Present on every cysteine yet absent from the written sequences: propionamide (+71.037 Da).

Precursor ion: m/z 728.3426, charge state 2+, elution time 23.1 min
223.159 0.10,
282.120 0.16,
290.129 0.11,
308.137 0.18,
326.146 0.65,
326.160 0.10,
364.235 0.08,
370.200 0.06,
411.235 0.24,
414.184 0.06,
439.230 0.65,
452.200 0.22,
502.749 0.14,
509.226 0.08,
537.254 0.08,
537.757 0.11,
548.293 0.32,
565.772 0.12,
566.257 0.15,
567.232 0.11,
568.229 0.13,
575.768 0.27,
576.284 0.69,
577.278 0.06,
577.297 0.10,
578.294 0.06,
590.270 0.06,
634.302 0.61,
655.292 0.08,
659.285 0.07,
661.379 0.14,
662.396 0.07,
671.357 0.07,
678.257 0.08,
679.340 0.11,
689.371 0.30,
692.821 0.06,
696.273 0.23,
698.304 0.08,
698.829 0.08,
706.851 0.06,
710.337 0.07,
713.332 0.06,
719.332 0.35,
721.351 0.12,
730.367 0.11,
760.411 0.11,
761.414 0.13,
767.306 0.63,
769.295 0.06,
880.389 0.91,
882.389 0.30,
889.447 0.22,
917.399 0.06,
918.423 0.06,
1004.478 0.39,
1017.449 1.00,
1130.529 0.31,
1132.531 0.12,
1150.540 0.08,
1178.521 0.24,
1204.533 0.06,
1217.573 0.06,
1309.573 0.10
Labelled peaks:
452.200	y3 +CMK
567.232	y4 +D
696.273	y5 +E
767.306	y6 +A
880.389	y7 +L
1017.449	y8 +H
509.226	y8++
1130.529	y9 +L
565.772	y9++
634.302	y10++ +H
326.146	b3 +STH
439.230	b4 +L
576.284	b5 +H
689.371	b6 +L
760.411	b7 +A
889.447	b8 +E
1004.478	b9 +D
502.749	b9++
1178.521	b10 +C
1309.573	b11 +M
655.292	b11++
678.257	y5-H2O
308.137	b3-H2O
671.357	b6-H2O
411.235	a4
548.293	a5
661.379	a6
719.332	prec-H2O++
364.235	internal LHL
Putative peptide: STHLHLAEDCMK
Probability: 99%
Modified residues: only the fixed ones | Calculated mass: 1454.6646 Da | Error: +4.1 ppm | Share of listed intensity explained: 73% | Bonds covered: 10 of 11 | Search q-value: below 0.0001 | Precursor neutral mass: 1454.671 Da

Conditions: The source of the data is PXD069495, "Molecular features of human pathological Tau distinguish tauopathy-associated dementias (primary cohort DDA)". The sample comes from Homo sapiens. Conditions of this sample: material: cerebral cortex; clinical group: Alzheimer disease; extract: sarkosyl-insoluble fraction. Digestion protease: trypsin. Note that the instrument was timsTOF Pro.